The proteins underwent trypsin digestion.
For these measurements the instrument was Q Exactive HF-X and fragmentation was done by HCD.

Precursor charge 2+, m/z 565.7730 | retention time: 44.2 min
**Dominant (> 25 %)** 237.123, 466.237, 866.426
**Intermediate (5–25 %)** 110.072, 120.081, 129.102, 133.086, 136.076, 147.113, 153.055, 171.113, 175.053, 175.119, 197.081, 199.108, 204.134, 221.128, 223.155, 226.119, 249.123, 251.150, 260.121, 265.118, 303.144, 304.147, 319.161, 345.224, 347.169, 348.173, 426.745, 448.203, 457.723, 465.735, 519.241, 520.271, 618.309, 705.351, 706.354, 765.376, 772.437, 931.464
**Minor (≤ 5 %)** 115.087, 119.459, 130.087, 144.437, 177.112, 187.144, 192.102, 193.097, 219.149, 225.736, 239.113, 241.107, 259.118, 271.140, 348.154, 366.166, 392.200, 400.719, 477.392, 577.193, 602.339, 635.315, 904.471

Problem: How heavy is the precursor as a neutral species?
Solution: That works out to 1129.531 Da: (m/z − 1.00728) × 2.

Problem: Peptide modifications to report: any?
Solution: No modifications to list.

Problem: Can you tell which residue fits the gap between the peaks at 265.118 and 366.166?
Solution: The step is 101.048; threonine (T) has residue mass 101.048 and matches it.

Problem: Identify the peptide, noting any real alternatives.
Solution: TYTFVAEDGK (0.99)

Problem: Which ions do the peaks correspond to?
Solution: 147.113 (y1), 204.134 (y2), 319.161 (y3), 448.203 (y4), 519.241 (y5), 260.121 (y5++), 618.309 (y6), 765.376 (y7), 866.426 (y8), 265.118 (b2), 366.166 (b3), 129.102 (y1-H2O), 130.087 (y1-NH3), 348.154 (b3-H2O), 237.123 (a2), 171.113 (int(VA)), 221.128 (int(TF-CO)), 249.123 (int(TF)), 120.081 (F immonium), 136.076 (Y immonium)

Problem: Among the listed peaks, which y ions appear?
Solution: y1, y2, y3, y4, y5, y6, y7 and y8.